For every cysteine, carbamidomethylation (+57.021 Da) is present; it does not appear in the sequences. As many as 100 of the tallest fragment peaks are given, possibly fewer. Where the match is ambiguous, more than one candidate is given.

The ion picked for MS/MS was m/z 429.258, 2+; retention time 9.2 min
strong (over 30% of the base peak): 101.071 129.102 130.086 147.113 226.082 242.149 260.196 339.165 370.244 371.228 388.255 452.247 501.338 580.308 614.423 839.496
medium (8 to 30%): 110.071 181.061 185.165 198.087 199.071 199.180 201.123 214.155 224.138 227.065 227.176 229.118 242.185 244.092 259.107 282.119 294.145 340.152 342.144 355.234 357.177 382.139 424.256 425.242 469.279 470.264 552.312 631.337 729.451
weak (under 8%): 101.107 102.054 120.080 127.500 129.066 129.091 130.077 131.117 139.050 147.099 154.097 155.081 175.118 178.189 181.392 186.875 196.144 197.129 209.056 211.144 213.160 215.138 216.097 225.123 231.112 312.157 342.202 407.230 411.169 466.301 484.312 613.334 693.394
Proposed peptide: QDLLQLK
Match probability: 99%
Other candidates: n/a
Mods: none; Formula: C38H68N10O12; Monoisotopic mass: 856.5018 Da; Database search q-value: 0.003; Observed mass: 856.501 Da; Residues whose order the peaks leave open: none
Peak labels: [(101.071, "a1"), (101.107, "imm(K)"), (129.102, "y1-H2O"), (130.086, "y1-NH3"), (147.113, "y1"), (199.180, "internal LL-CO"), (201.123, "internal DL-CO"), (214.155, "internal LQ-CO"), (216.097, "a2"), (226.082, "b2-H2O"), (227.065, "b2-NH3"), (227.176, "internal LL"), (229.118, "internal DL"), (242.149, "internal LQ"), (242.185, "y2-H2O"), (244.092, "b2"), (260.196, "y2"), (339.165, "b3-H2O"), (340.152, "b3-NH3"), (342.202, "internal DLL"), (355.234, "internal LLQ"), (357.177, "b3"), (370.244, "y3-H2O"), (371.228, "y3-NH3"), (388.255, "y3"), (452.247, "b4-H2O"), (470.264, "b4"), (484.312, "y4-NH3"), (501.338, "y4"), (580.308, "b5-H2O"), (614.423, "y5"), (693.394, "b6-H2O"), (729.451, "y6")]

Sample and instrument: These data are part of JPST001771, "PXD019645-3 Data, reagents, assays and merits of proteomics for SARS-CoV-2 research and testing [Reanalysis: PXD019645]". The sample: material: cells. Digestion enzyme: trypsin. The spectra were recorded on Orbitrap Fusion Lumos.